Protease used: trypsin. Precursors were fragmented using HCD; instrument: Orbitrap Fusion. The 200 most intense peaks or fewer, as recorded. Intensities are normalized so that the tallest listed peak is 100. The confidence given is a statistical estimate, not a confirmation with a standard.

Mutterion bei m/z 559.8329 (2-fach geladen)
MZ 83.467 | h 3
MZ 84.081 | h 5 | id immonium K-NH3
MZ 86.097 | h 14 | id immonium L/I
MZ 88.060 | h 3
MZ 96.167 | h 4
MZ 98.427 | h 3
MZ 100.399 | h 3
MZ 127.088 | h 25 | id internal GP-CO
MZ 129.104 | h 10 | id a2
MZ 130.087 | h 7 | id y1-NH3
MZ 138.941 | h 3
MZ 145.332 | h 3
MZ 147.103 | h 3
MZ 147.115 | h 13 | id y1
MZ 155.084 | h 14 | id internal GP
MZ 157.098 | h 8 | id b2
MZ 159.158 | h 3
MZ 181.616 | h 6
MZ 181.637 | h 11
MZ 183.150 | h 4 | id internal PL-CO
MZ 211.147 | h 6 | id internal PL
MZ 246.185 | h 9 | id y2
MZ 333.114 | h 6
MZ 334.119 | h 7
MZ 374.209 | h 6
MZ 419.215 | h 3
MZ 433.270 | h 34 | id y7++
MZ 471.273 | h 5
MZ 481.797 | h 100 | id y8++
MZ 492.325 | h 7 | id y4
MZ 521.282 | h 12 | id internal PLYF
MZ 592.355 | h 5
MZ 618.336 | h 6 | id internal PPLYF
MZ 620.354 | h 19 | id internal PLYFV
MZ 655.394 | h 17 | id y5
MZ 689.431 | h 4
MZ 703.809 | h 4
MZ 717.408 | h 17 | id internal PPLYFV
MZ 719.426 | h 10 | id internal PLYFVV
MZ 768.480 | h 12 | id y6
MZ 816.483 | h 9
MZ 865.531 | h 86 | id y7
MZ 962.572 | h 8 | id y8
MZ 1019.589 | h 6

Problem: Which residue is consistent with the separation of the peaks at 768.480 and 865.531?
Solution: The match is proline (P): gap 97.051, residue mass 97.053.

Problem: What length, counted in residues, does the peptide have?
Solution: Residues: 10.

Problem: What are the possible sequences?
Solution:
#1 VGPPLYFVVK [secure]

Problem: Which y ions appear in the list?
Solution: y1, y2, y4, y5, y6, y7 and y8.

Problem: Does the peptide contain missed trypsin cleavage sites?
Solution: None.